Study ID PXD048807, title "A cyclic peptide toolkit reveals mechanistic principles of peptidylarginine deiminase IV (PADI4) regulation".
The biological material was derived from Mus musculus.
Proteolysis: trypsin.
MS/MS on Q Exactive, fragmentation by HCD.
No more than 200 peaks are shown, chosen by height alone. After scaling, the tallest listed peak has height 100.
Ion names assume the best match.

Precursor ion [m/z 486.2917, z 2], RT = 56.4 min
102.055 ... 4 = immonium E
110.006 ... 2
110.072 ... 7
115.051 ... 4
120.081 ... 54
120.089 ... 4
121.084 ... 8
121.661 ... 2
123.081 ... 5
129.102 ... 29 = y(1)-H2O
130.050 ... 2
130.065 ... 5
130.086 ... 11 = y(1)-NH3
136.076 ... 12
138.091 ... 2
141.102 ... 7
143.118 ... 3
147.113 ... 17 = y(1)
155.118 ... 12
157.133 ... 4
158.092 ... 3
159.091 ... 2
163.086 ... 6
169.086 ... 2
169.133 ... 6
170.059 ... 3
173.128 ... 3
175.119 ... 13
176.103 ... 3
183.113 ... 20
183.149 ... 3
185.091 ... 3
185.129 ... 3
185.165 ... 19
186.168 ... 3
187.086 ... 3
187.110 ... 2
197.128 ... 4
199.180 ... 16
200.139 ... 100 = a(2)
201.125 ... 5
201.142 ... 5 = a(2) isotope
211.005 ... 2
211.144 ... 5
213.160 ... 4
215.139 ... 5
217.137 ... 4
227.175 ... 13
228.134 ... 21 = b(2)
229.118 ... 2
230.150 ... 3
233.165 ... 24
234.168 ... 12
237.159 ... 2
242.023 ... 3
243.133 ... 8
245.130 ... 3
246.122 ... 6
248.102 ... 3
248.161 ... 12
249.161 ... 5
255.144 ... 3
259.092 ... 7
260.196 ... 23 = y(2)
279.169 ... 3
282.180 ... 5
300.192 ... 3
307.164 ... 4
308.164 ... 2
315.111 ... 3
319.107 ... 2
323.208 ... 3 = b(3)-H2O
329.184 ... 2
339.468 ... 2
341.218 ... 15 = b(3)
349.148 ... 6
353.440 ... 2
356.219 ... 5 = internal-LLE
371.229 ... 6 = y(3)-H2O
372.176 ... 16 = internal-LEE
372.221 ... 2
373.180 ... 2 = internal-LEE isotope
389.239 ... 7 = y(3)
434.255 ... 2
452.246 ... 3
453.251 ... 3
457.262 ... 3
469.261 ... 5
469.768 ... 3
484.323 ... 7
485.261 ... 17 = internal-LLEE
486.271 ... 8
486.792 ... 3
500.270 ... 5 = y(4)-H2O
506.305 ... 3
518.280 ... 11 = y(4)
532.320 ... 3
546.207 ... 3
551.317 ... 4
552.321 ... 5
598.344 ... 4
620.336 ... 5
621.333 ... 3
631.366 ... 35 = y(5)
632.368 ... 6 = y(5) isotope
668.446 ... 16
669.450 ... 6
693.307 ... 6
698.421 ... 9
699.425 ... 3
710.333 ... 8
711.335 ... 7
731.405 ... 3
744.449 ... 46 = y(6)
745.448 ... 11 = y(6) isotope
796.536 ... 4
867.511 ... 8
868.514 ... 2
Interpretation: NLLLEEIK, probability 0.99
Molecular formula: C44H78N10O14; Intensity explained: 42%; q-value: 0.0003; Protein match: ATPase family AAA domain-containing protein 5 (Atad5, Q4QY64); Residues: 928-935; Taxon: Mus musculus; Neutral mass: 970.569 Da; Order not fixed by the main ion series: N1-L2